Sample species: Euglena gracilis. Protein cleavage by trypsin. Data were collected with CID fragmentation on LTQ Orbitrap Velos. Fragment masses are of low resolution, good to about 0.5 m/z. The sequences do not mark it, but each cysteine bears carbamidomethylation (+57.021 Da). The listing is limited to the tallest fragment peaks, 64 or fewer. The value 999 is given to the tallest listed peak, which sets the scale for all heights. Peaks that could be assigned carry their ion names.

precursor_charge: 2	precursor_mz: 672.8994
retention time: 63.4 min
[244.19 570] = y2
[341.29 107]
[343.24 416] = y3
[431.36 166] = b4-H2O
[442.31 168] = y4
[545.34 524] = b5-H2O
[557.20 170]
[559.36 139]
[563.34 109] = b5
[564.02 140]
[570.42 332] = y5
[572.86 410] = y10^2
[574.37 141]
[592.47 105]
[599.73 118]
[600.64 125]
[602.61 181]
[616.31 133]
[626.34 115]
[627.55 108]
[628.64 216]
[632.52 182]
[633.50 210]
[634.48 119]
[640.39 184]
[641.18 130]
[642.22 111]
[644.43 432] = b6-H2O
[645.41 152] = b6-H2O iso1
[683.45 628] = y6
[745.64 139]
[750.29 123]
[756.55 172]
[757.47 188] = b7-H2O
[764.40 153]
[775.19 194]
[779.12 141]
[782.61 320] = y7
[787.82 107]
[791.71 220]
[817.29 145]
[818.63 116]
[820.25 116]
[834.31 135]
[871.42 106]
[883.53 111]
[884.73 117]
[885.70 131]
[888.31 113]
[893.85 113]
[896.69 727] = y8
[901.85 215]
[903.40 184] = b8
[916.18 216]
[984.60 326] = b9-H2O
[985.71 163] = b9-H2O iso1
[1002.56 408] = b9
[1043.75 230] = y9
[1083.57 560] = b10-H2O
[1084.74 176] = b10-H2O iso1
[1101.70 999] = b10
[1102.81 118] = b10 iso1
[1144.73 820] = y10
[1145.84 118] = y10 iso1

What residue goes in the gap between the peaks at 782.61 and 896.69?
gap=114.08; residue=asparagine (N); residue mass=114.04

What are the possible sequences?
TVTFNVLQVVPK
P(correct): 0.99

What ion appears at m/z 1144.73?
m/z 1144.73, ion y10, the last 10 residues (TFNVLQVVPK), charge 1+.

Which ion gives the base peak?
Assignment for m/z 1101.70: b10, i.e. the first 10 residues (TVTFNVLQVV), charge 1+.

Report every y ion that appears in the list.
y2, y3, y4, y5, y6, y7, y8, y9 and y10.

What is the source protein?
Small ribosomal subunit protein uS17 (A0A7L5NZS3), residues 139 to 150.